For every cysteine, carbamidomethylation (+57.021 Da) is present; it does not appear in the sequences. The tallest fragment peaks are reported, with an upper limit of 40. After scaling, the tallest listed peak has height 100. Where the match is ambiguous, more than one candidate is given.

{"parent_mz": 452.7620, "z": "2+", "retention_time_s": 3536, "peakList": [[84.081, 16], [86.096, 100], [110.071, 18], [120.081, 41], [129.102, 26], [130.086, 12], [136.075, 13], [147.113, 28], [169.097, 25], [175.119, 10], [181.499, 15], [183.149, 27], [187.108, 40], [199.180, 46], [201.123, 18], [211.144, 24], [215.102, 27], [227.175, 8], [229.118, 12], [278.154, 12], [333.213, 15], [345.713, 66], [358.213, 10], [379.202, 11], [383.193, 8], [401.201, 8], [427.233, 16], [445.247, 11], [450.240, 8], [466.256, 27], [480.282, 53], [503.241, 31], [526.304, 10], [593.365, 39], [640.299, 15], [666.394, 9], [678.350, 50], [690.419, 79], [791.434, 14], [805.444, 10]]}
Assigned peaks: 147.113 (y1+), 333.213 (y3+), 480.282 (y4+), 593.365 (y5+), 690.419 (y6+), 345.713 (y6++), 805.444 (y7+), 215.102 (b2+), 129.102 (y1-H2O+), 130.086 (y1-NH3+), 187.108 (a2+), 183.149 (int PL-CO), 211.144 (int PL), 358.213 (int PLF), 445.247 (int PLFS), 84.081 (imm K-NH3), 86.096 (imm L/I), 120.081 (imm F)
Leading candidate: VDPLFSVK (99%)
Modified residues: none
Precursor error: +3.2 ppm
Matched intensity: 62%
Backbone bonds with an ion: 6 of 7
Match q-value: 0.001
Protein: Poly [ADP-ribose] polymerase (TGME49_270840, S8GIX6)
Neutral mass: 903.509 Da
Residues the ladder does not order: S6-V7
Likely interfering peptide: LIDLATMK (2+, m/z 452.76): 227.175 (b2+), 278.154 (y2+), 379.202 (y3+), 450.240 (y4+), 678.350 (y6+), 791.434 (y7+)

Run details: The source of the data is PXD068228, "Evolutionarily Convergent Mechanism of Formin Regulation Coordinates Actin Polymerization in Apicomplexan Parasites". The sample material stems from Toxoplasma gondii ME49. Sample conditions: strain: ME49; extract: in-gel tryptic digest. The proteins had been digested by trypsin. The peptides were measured on Orbitrap Eclipse.